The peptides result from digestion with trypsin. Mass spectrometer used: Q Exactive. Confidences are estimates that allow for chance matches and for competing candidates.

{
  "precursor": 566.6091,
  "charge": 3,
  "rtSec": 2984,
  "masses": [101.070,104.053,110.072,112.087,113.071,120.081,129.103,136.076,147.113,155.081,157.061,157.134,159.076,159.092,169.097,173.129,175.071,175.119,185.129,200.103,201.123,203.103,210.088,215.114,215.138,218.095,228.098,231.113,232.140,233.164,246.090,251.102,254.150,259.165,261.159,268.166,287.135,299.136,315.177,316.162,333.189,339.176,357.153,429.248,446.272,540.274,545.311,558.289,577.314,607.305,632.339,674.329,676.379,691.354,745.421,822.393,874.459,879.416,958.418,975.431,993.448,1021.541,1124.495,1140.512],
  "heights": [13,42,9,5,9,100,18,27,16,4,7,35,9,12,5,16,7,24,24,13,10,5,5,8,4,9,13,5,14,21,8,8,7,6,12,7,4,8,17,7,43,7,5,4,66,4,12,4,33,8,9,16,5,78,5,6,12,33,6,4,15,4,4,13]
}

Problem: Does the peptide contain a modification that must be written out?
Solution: No, nothing to report.

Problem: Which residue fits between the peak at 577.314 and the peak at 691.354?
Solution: It works out to 114.040, which fits asparagine (N) (residue mass 114.043).

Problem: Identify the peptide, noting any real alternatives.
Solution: {"IASSAQFNGMNMLTGR": 0.99}

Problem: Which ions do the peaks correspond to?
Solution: 175.119 y1, 232.140 y2, 333.189 y3, 446.272 y4, 577.314 y5, 691.354 y6, 822.393 y7, 879.416 y8, 993.448 y9, 185.129 b2, 558.289 b6, 215.114 y2-NH3, 315.177 y3-H2O, 316.162 y3-NH3, 429.248 y4-NH3, 674.329 y6-NH3, 254.150 b3-H2O, 540.274 b6-H2O, 157.134 a2, 157.061 internal-SS-H2O, 159.076 internal-AS, 175.071 internal-SS, 200.103 internal-AQ, 215.138 internal-LT, 218.095 internal-MN-CO, 246.090 internal-MN, 287.135 internal-SAQ, 101.070 Imm-Q, 104.053 Imm-M, 112.087 Imm-R-NH3, 120.081 Imm-F

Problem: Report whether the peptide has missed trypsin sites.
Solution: No, none.